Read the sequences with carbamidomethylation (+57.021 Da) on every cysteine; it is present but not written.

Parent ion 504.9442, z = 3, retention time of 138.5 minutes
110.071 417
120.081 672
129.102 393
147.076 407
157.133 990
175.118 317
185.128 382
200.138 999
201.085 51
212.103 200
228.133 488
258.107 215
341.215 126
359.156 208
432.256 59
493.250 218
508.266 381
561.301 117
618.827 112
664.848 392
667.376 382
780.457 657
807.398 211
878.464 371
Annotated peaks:
175.118  y1 +R
432.256  y4 +VAS
561.301  y5 +E
878.464  y8 +GFI
508.266  y9++ +H
664.848  y12++ +LAE
185.128  b2 +AL
157.133  a2
201.085  int AE
110.071  immonium H
120.081  immonium F
Plausible peptides:
- ALLAEHGFIEVASR | 90%
Modified residues: none
Error: +0.8 ppm
Share of listed intensity explained: 47%
Cleavages seen: 6 of 13
Protein match: Release factor glutamine methyltransferase (prmC, Q88PW4)
Species: Pseudomonas putida
Neutral mass: 1511.811 Da
Residues whose order the peaks leave open: A1-L2, L3-E5, G7-I9, V11-S13

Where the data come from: Sample: Pseudomonas putida KT2440. Sample details: strain: PaW85 (KT2440 isogenic); material: whole cells; genotype: rluA deletion; medium: M9 glucose + casamino acids; time: mid-log phase. Digestion was done with trypsin. The data come from LTQ Orbitrap XL.